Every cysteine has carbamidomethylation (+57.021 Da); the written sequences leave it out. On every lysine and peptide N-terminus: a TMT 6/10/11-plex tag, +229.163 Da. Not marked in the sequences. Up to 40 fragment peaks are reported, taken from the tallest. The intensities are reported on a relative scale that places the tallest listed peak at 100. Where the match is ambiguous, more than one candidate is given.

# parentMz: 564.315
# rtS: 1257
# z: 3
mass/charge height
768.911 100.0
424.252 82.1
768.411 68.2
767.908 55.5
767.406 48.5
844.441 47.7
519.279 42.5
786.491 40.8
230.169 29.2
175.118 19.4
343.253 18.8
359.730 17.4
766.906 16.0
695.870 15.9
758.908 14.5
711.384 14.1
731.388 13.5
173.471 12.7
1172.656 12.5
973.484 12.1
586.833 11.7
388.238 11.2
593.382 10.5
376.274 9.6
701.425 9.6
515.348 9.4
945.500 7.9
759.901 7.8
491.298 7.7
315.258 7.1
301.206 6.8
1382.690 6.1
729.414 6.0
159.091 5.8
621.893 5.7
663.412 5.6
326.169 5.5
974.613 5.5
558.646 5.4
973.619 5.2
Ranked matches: {"ASMPLDEWKR": "secure"}
Mods: only the fixed ones
Formula: C70[13C]8H125N17[15N]2O20S
Explained intensity: 44%
Bonds covered: 7 of 9
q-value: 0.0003
Species: Chaetomium thermophilum
Observed mass: 1689.923 Da
Fragment assignments: 175.118 [y1 +R], 359.730 [y3^2+ +WK], 424.252 [y4^2+ +E], 1172.656 [y7 +PLD], 586.833 [y7^2+], 695.870 [y9^2+ +SM], 301.206 [b1 +A], 388.238 [b2 +S], 519.279 [b3 +M], 729.414 [b5 +PL], 844.441 [b6 +D], 973.484 [b7 +E], 758.908 [b9^2+ +WK], 515.348 [y2-NH3], 701.425 [y3-NH3], 945.500 [y5-NH3], 326.169 [int. PLD], 159.091 [imm W], 230.169 [tag ion]

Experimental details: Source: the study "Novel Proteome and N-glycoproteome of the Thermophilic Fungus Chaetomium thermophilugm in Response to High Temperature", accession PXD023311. Sample from Thermochaetoides thermophila. Sample conditions: strain: CGMCC 3.17990; material: mycelium; medium: CCM medium; time: 3 days growth; temperature: 30, 50 and 55 °C mixed in one TMT set; fraction: 12. The protease used was trypsin. The fragmentation method was HCD, and the measurements were made on Q Exactive Plus.